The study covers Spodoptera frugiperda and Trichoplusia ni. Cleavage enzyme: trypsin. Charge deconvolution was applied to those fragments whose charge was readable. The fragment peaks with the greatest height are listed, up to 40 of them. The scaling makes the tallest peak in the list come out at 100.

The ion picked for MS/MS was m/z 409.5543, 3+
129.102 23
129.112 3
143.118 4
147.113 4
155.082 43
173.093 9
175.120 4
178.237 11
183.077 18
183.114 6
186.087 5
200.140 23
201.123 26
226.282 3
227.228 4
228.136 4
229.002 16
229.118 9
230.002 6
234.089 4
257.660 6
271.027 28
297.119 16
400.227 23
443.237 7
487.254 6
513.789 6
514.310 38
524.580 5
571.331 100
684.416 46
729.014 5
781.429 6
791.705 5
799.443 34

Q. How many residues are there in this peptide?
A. It contains 11 residues.

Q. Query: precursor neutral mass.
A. By the relation M = (m/z − 1.00728) × 3, M is 1225.641 Da.

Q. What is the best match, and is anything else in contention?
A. EANIDLGPNRK
Probability: 99%

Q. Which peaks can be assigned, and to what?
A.
y1-18 129.102
y1 147.113
GP internal 155.082
a2 173.093
b2-18 183.077
AN internal 186.087
NI-28 internal 200.140
ID-28 internal 201.123
NI internal 228.136
ID internal 229.118
y4(2+) 257.660
b3-18 297.119
y7(2+) 400.227
y9(2+) 513.789
y4 514.310
y5 571.331
y6 684.416
y7-18 781.429
y7 799.443